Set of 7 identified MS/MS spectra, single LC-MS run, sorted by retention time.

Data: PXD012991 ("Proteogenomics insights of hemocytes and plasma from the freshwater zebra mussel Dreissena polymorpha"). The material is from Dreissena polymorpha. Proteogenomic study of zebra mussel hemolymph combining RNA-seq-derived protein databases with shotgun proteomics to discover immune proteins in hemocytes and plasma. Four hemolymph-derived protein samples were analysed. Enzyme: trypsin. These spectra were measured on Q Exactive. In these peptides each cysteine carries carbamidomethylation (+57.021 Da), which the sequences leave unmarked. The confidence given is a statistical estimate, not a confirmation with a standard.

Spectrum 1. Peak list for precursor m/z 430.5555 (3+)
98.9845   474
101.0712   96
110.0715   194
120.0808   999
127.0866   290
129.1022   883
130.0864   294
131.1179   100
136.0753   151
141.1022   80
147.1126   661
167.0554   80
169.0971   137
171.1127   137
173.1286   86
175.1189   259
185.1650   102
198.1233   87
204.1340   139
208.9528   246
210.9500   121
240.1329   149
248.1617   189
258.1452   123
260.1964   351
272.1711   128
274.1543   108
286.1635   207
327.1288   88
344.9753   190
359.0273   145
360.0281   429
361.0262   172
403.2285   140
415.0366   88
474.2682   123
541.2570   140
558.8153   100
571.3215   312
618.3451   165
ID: EKGADAFPAAGQK
Conf.: 90%
Modified residues: none; Explained intensity: 44%; Bond coverage: 5 of 12
Peak labels: imm. Q = 101.0712; imm. F = 120.0808; y1-H2O = 129.1022; y1-NH3 = 130.0864; y1 = 147.1126; b2-H2O = 240.1329; b2 = 258.1452; y6²⁺ = 286.1635; y4 = 403.2285; y5 = 474.2682; y6 = 571.3215

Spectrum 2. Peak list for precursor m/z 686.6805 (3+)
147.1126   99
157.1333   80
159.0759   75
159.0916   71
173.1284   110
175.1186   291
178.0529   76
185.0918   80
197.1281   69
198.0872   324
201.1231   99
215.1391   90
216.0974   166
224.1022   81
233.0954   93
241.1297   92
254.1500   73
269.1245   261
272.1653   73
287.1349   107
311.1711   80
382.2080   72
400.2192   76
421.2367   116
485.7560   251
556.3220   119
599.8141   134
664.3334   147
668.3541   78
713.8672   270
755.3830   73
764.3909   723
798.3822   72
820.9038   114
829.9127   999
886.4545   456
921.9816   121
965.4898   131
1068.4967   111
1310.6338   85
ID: GASALMTVELDEERGPQVR
Conf.: 99%
Modified residues: none; Explained intensity: 82%; Bond coverage: 12 of 18; Protein: HP domain-containing protein (DPMN_182050, A0A9D4DGE7); Protein positions: 753-771; Organism: Dreissena polymorpha
Peak labels: int AS = 159.0759; int TV-CO = 173.1284; y1 = 175.1186; b3-H2O = 198.0872; int TV = 201.1231; b3 = 216.0974; int MT = 233.0954; b4-H2O = 269.1245; b4 = 287.1349; b5-H2O = 382.2080; b5 = 400.2192; y7²⁺ = 421.2367; y8²⁺ = 485.7560; y5 = 556.3220; y10²⁺ = 599.8141; y11²⁺ = 664.3334; y12²⁺ = 713.8672; y13-H2O²⁺ = 755.3830; y13²⁺ = 764.3909; y14-H2O²⁺ = 820.9038; y14²⁺ = 829.9127; y15²⁺ = 886.4545; y16²⁺ = 921.9816; y17²⁺ = 965.4898; y11-NH3 = 1310.6338

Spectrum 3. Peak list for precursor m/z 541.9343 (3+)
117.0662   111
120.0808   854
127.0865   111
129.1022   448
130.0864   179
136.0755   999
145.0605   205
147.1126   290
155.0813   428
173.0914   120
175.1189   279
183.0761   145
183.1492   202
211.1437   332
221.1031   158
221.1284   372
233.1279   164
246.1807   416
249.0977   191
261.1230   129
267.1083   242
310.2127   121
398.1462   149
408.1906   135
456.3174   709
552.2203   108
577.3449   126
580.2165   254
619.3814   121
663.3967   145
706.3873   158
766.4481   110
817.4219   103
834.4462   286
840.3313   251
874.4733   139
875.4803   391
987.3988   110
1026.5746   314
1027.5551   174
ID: EAMEHPYFYPIVK
Conf.: 99%
Modified residues: none; Explained intensity: 65%; Bond coverage: 5 of 12
Peak labels: imm. F = 120.0808; y1-H2O = 129.1022; y1-NH3 = 130.0864; imm. Y = 136.0755; y1 = 147.1126; a2 = 173.0914; b2-H2O = 183.0761; int PI-CO = 183.1492; int PI = 211.1437; int PY-CO = 233.1279; y2 = 246.1807; int EH-H2O = 249.0977; int PY = 261.1230; int EH = 267.1083; int PIV = 310.2127; int MEH = 398.1462; int PYF = 408.1906; y4 = 456.3174; b5-H2O = 580.2165; y5 = 619.3814; y6 = 766.4481; b7-H2O = 840.3313; b8-H2O = 987.3988

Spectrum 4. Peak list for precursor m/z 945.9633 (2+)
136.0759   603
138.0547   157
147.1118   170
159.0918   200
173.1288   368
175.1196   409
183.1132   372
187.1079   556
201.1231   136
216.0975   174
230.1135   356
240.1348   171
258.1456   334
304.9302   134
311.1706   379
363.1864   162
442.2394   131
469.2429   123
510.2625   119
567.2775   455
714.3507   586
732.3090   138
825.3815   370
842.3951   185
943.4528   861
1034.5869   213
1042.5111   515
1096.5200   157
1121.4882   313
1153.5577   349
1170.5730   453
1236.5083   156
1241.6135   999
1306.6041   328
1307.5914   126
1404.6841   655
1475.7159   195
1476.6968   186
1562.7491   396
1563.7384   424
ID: VTQSAYAQVTQFGFSEK
Conf.: 99%
Modified residues: none; Explained intensity: 71%; Bond coverage: 14 of 16; Protein: AAA+ ATPase domain-containing protein (DPMN_169694, A0A9D4DVQ0); Protein positions: 649-665; Organism: Dreissena polymorpha
Peak labels: imm. Y = 136.0759; y1 = 147.1118; a2 = 173.1288; b2-H2O = 183.1132; b2 = 201.1231; int QS = 216.0975; int TQ = 230.1135; y2-H2O = 258.1456; b3-H2O = 311.1706; y3 = 363.1864; b5-H2O = 469.2429; y4 = 510.2625; y5 = 567.2775; y6 = 714.3507; y7-NH3 = 825.3815; y7 = 842.3951; y8 = 943.4528; y9 = 1042.5111; y10-NH3 = 1153.5577; y10 = 1170.5730; y11 = 1241.6135; y12 = 1404.6841; y13 = 1475.7159; y14 = 1562.7491

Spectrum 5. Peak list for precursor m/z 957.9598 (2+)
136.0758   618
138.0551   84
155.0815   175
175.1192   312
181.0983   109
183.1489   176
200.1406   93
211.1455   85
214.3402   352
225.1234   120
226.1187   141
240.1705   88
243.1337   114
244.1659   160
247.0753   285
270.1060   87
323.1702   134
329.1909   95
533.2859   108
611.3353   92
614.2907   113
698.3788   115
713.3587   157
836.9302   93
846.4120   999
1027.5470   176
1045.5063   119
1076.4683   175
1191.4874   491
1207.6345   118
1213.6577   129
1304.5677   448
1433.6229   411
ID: ITGPIELDDDPSEGFGPR
Conf.: 90%
Modified residues: none; Explained intensity: 57%; Bond coverage: 8 of 17; Protein: Uncharacterized protein (DPMN_186487, A0A9D4DPQ0); Protein positions: 229-246; Organism: Dreissena polymorpha
Peak labels: int GP = 155.0815; y1 = 175.1192; int PI-CO = 183.1489; int PI = 211.1455; int IE-H2O = 225.1234; int IE = 243.1337; a3 = 244.1659; y3 = 329.1909; y5 = 533.2859; b6 = 611.3353; y8 = 846.4120; y10 = 1076.4683; y11 = 1191.4874; y12 = 1304.5677; y13 = 1433.6229

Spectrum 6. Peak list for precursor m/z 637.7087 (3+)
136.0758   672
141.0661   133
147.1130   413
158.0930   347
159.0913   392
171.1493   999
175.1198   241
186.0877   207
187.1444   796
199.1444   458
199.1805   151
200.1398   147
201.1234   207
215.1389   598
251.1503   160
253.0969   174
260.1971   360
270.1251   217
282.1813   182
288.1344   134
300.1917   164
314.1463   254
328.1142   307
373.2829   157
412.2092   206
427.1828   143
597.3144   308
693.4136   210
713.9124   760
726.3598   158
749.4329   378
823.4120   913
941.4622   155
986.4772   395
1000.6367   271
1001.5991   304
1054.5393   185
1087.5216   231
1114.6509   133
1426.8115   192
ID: VVTLAPDDVSDKAIILLK with an M+1 precursor
Conf.: 90%
Modified residues: none; Explained intensity: 51%; Bond coverage: 8 of 17
Peak labels: y1 = 147.1130; a2 = 171.1493; y3²⁺ = 187.1444; b2 = 199.1444; int KA = 200.1398; int VT = 201.1234; int TL = 215.1389; y2 = 260.1971; b3-H2O = 282.1813; b3 = 300.1917; int PDD = 328.1142; y3 = 373.2829; int PDDV = 427.1828; y13²⁺ = 713.9124; y14²⁺ = 749.4329; y9 = 1000.6367; y13 = 1426.8115

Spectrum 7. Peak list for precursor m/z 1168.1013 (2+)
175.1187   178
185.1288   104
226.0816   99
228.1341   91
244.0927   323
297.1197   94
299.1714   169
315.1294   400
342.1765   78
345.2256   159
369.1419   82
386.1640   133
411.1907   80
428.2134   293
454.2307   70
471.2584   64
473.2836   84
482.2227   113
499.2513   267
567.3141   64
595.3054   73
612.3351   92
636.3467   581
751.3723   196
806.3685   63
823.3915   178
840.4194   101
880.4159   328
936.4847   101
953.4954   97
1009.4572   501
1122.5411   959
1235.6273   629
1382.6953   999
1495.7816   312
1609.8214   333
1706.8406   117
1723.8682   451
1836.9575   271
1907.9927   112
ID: AINEALNNLFILEEDYQGLR
Conf.: 99%
Modified residues: none; Explained intensity: 96%; Bond coverage: 17 of 19; Protein: Clathrin heavy chain (DPMN_010657, A0A9D4N2J7); Protein positions: 764-783; Organism: Dreissena polymorpha
Peak labels: y1 = 175.1187; b2 = 185.1288; int NE-H2O = 226.0816; int IN = 228.1341; int NE = 244.0927; int NEA-H2O = 297.1197; b3 = 299.1714; int NEA = 315.1294; int LNN = 342.1765; y3 = 345.2256; b4-NH3 = 411.1907; b4 = 428.2134; a5 = 471.2584; y4 = 473.2836; b5-NH3 = 482.2227; b5 = 499.2513; b6-NH3 = 595.3054; b6 = 612.3351; y5 = 636.3467; y6 = 751.3723; b8-NH3 = 823.3915; b8 = 840.4194; y7 = 880.4159; b9-NH3 = 936.4847; b9 = 953.4954; y8 = 1009.4572; y9 = 1122.5411; y10 = 1235.6273; y11 = 1382.6953; y12 = 1495.7816; y13 = 1609.8214; y14-NH3 = 1706.8406; y14 = 1723.8682; y15 = 1836.9575; y16 = 1907.9927